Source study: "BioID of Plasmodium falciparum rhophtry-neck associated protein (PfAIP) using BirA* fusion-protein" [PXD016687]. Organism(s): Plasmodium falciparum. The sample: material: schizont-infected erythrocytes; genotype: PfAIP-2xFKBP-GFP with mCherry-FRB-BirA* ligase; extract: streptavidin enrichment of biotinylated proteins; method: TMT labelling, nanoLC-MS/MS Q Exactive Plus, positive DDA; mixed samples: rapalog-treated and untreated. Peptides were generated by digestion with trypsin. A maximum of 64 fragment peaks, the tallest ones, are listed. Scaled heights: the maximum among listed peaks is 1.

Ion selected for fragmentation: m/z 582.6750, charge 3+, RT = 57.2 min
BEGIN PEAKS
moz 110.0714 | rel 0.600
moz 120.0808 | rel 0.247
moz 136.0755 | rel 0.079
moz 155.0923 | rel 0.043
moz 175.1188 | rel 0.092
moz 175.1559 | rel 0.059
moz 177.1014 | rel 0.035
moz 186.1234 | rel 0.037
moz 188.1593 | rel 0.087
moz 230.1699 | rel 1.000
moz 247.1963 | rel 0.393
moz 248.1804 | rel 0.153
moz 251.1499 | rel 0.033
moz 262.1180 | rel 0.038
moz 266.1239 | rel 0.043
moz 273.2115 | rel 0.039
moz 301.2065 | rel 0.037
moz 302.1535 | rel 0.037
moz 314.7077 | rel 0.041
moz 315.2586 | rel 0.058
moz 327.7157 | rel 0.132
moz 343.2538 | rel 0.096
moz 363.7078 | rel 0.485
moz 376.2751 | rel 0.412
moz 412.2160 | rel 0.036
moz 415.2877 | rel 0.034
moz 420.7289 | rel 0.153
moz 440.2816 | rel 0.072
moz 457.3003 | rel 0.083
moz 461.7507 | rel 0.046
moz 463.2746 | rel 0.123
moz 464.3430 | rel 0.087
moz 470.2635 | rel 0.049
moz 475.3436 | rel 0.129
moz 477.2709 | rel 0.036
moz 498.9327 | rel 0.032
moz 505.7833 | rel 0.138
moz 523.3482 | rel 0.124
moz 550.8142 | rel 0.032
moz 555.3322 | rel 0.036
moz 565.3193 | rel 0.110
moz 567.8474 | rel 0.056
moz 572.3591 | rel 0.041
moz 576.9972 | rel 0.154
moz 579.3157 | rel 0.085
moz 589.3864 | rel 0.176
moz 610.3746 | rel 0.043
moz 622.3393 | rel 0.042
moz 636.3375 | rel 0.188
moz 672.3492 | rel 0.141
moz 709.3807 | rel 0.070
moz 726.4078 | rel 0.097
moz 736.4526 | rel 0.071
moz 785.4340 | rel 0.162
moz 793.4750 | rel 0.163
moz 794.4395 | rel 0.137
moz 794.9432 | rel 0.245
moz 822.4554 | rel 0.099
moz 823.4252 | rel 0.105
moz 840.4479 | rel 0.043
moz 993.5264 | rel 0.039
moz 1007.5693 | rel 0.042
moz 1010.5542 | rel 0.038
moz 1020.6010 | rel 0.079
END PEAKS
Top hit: (tmt)-ARPGDNIGFNVK(tmt)
Match probability: 99%
Mods: a TMT 6/10/11-plex tag on the N-terminus and a TMT 6/10/11-plex tag on K12
Theoretical neutral mass: 1744.9990 Da
Protein match: Elongation factor 1-alpha (A0A2P1JI60)
Protein positions: 288-299
Neutral mass: 1745.003 Da
Ion assignments: 120.0808 imm(F); 230.1699 intact tag; 262.1180 internal-FN; 273.2115 a1; 301.2065 b1; 363.7078 b5++; 376.2751 y1; 412.2160 b6-NH3++; 420.7289 b6++; 440.2816 b2-NH3; 475.3436 y2; 477.2709 b7++; 505.7833 b8++; 572.3591 y3-NH3; 576.9972 precursor-NH3+++; 579.3157 b9++; 589.3864 y3; 636.3375 b10++; 709.3807 b5-NH3; 726.4078 b5; 736.4526 y4; 793.4750 y5; 823.4252 b6-NH3; 840.4479 b6; 993.5264 b8-NH3; 1010.5542 b8; 1020.6010 y7